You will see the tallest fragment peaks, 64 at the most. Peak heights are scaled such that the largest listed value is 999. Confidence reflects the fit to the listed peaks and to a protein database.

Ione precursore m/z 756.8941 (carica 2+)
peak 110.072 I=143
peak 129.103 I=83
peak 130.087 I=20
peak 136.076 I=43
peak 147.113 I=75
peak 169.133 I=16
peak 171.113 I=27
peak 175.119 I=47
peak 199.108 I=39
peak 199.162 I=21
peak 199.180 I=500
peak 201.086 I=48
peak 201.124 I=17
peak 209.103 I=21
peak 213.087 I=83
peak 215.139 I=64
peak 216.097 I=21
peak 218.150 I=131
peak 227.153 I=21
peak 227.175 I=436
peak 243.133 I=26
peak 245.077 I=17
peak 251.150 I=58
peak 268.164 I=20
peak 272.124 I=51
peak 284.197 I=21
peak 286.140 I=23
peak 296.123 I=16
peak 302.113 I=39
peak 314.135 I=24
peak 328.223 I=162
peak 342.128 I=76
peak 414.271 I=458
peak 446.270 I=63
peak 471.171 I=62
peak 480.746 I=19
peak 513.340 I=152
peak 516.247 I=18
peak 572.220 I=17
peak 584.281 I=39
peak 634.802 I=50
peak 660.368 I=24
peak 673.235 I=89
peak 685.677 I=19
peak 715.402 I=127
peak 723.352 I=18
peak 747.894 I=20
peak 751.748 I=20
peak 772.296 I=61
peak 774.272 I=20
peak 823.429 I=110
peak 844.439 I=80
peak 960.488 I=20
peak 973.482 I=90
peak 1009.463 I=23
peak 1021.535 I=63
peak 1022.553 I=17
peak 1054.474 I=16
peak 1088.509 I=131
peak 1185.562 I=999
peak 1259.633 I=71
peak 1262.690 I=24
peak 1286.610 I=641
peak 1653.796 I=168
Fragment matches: 129.10 y1-H2O; 130.09 y1-NH3; 147.11 y1; 171.11 internal-VA; 199.11 internal-TP; 199.18 a2; 201.12 y2-NH3; 213.09 internal-PD; 215.14 internal-IT; 218.15 y2; 227.18 b2; 245.08 internal-DE; 268.16 internal-PVA; 296.12 internal-TPD-H2O; 314.14 internal-TPD; 328.22 b3; 342.13 internal-PDE; 414.27 y4; 471.17 internal-PDEE; 513.34 y5; 584.28 y11-H2O++; 634.80 y12-H2O++; 673.24 internal-PDEESD; 715.40 y7; 747.89 precursor-H2O++; 844.44 y8; 973.48 y9; 1088.51 y10; 1185.56 y11; 1286.61 y12
ID: LITPDEESDVPVAK - very strong
Chemical formula: C66H109N15O25
Calculated monoisotopic mass: 1511.7719 Da
Precursor error: +1.2 ppm
Share of listed intensity explained: 77%
Bonds covered: 10 of 13
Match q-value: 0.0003
Organism: Nematostella vectensis
Precursor neutral mass: 1511.774 Da

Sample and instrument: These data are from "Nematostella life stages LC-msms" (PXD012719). Origin (species): Nematostella vectensis. Digestion protease: trypsin. The instrument was Q Exactive. The peak lists were processed by MaxQuant, which moves fragments of known charge to their 1+ m/z.